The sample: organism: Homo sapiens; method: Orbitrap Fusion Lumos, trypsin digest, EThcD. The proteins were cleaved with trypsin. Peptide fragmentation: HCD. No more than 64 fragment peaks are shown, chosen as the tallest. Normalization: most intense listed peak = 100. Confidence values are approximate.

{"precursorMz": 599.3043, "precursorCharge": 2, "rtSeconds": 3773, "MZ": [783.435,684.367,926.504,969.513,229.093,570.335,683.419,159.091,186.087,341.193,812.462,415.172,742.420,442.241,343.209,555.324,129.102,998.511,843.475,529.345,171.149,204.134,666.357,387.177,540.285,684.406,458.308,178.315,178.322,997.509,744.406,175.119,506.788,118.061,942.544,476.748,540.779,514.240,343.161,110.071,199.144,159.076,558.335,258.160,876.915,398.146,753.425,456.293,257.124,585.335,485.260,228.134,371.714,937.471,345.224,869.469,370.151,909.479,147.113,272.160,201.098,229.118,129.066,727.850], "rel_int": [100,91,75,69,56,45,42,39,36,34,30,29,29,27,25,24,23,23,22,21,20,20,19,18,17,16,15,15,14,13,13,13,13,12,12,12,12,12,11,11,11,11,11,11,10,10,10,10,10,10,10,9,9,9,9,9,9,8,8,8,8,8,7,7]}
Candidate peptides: {"(carb)-GQWVELTHGK": "75%"}
Precursor neutral mass: 1196.594 Da
Peak labels: y7 783.435 | y6 684.367 | y8 969.513 | b2 229.093 | Imm-W 159.091 | y3 341.193 | b3 415.172 | y4 442.241 | y5 555.324 | y1-H2O 129.102 | y2 204.134 | y6-H2O 666.357 | a3 387.177 | y9-H2O^2+ 540.285 | y8-NH3^2+ 476.748 | y9-NH3^2+ 540.779 | b4 514.240 | Imm-H 110.071 | b3-NH3 398.146 | y8^2+ 485.260 | y1 147.113 | a2 201.098 | internal VE 229.118